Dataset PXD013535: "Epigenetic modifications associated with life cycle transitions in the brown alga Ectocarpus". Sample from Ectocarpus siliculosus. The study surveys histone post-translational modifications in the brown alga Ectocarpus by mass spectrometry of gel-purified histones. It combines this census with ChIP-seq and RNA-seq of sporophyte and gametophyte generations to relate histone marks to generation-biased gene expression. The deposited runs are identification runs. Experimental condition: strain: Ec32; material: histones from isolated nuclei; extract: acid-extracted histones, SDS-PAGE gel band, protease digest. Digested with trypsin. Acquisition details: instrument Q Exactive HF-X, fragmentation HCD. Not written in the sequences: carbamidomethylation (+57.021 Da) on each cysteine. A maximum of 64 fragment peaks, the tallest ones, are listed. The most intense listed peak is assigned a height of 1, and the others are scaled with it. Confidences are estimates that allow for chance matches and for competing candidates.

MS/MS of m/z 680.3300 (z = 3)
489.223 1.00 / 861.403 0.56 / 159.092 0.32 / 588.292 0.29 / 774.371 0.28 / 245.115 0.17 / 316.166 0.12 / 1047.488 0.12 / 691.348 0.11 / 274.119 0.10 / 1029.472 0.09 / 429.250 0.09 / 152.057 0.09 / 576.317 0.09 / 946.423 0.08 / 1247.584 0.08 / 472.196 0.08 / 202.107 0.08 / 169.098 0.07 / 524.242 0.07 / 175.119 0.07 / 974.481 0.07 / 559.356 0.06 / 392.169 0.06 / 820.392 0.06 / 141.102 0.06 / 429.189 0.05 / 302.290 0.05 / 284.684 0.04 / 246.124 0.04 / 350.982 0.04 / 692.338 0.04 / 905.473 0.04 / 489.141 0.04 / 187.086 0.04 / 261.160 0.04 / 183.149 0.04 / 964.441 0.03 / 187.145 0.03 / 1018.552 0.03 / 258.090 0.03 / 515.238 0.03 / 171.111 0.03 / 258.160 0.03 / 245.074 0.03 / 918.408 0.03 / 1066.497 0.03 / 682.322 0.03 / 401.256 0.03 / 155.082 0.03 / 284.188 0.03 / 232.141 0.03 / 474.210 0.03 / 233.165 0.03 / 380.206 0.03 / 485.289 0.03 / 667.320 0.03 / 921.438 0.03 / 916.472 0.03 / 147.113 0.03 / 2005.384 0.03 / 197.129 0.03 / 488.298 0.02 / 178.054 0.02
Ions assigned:
mz,ion
175.119,y1 +R
232.141,y2 +G
392.169,y3 +C
489.223,y4 +P
245.115,y4^2
588.292,y5 +V
774.371,y6 +W
861.403,y7 +S
974.481,y8 +I
169.098,b2 +PA
316.166,b3 +F
429.250,b4 +L
576.317,b5 +F
691.348,b6 +D
820.392,b7 +E
964.441,b9 +GS
472.196,y4-NH3
946.423,b9-H2O
1247.584,b12-H2O
141.102,a2
401.256,a4
197.129,int. VP
233.165,int. FL-CO
245.074,int. DE
246.124,int. SW-CO
258.090,int. PC
261.160,int. FL
274.119,int. SW
159.092,imm(W)
Best match: PAFLFDEGSTISWVPCGR
Confidence: 99%
Calculated mass: 2037.9618 Da | Explained intensity: 74% | Bond coverage: 15 of 17 | Source protein: Phosphoribulokinase (PRK, D8LBI0) | Protein's organism: Ectocarpus siliculosus | Specificity: one end was not made by the enzyme | Residues whose order the peaks leave open: P1-A2, G8-S9